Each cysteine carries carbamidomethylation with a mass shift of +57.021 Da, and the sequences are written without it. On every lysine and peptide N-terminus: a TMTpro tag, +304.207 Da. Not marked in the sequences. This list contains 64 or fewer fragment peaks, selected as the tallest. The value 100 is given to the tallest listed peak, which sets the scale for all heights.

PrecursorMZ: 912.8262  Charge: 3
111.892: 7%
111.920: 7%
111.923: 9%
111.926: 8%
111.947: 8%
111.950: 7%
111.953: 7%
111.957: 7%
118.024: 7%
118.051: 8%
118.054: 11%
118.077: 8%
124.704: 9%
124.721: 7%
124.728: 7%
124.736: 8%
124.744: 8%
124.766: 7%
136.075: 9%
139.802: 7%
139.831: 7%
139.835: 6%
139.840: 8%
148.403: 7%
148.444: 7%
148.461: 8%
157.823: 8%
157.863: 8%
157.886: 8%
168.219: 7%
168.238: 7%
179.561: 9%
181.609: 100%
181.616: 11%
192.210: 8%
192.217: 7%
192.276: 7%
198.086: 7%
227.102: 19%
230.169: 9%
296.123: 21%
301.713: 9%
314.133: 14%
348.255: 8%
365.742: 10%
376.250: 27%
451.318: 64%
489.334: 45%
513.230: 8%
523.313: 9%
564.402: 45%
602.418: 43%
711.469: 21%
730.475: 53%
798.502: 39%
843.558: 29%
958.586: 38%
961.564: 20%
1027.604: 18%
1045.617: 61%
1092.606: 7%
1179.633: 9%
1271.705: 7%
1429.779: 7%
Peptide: AILQLDSPESAQSMYSFLK
Probability correct: 99%
Mods: only the fixed ones
Calculated mass: 2735.4701 Da
Precursor error: -4.9 ppm
Explained intensity: 60%
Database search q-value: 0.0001
Protein: Zinc finger protein 638 (ZNF638, Q14966)
Position in protein: 1046-1064
Residues the ladder does not order: P8-E9, S10-A11
Identified fragments: imm Y at 136.075, internal PE at 227.102, internal SPE-H2O at 296.123, internal SPE at 314.133, a1 at 348.255, b1 at 376.250, y1 at 451.318, b2 at 489.334, internal PESAQ at 513.230, y2 at 564.402, b3 at 602.418, y3 at 711.469, b4 at 730.475, y4 at 798.502, b5 at 843.558, b6 at 958.586, y5 at 961.564, b7-H2O at 1027.604, b7 at 1045.617, y6 at 1092.606, y7 at 1179.633, b9 at 1271.705, b11 at 1429.779

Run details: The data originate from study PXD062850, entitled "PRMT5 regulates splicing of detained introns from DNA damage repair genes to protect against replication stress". Origin (species): Homo sapiens. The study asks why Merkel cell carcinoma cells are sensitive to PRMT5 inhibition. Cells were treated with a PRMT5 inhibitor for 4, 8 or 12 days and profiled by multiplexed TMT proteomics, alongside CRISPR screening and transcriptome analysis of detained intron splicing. Conditions of this sample: material: Merkel cell carcinoma cells. The sample was digested using trypsin. Peptides were fragmented with HCD and the spectra were recorded on Orbitrap Eclipse.